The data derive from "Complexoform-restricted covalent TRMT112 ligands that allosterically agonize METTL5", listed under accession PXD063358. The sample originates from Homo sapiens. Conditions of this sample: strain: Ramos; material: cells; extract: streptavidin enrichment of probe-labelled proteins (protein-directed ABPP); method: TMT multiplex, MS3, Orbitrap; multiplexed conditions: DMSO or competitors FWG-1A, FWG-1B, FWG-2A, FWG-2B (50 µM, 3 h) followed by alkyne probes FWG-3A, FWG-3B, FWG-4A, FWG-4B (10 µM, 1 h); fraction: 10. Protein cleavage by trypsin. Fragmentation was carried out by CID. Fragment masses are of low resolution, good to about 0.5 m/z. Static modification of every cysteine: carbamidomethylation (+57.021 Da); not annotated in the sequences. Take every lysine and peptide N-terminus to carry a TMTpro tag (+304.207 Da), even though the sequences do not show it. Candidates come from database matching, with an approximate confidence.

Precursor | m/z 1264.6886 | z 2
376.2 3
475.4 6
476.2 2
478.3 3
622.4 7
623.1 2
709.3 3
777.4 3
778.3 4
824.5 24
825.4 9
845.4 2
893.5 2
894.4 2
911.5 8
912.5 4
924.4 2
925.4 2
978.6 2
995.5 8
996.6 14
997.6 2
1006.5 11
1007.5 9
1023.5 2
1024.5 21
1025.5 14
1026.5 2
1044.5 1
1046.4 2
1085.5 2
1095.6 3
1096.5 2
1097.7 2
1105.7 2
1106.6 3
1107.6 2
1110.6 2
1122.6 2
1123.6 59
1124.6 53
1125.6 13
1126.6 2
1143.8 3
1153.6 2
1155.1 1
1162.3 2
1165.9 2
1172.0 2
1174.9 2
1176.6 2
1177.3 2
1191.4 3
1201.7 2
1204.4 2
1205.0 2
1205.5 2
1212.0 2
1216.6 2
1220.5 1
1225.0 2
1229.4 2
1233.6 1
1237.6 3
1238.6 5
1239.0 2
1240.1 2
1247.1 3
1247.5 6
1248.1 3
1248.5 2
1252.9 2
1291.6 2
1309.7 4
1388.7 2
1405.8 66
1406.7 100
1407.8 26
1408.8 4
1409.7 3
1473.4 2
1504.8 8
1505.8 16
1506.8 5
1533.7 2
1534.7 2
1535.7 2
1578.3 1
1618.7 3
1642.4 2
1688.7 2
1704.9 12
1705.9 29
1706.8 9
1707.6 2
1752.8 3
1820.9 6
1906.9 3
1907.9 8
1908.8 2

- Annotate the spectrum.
  478.3 -> y4+; 777.4 -> y7+ +GLE; 924.4 -> y8+ +F; 995.5 -> y9+ +A; 1124.6 -> y10+ +E; 1237.6 -> y11+ +L; 1405.8 -> y13+ +PA; 1504.8 -> y14+ +V; 1704.9 -> y16+ +SL; 1906.9 -> y18+ +SD; 376.2 -> b1+ +A; 475.4 -> b2+ +V; 622.4 -> b3+ +F; 709.3 -> b4+ +S; 824.5 -> b5+ +D; 911.5 -> b6+ +S; 1024.5 -> b7+ +L; 1123.6 -> b8+ +V; 978.6 -> y9-NH3+; 1388.7 -> y13-NH3+; 893.5 -> b6-H2O+; 1006.5 -> b7-H2O+; 996.6 -> a7+; 1095.6 -> a8+; 1505.8 -> a12+; 825.4 -> b5+ isotope; 912.5 -> b6+ isotope; 1007.5 -> b7-H2O+ isotope; 1025.5 -> b7+ isotope; 1125.6 -> y10+ isotope

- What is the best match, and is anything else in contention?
  AVFSDSLVPALEAFGLEGVFR, 99%

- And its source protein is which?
  2',5'-phosphodiesterase 12 (PDE12, Q6L8Q7), residues 355 to 375.

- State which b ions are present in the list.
  b1, b2, b3, b4, b5, b6, b7 and b8.

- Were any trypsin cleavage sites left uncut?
  No.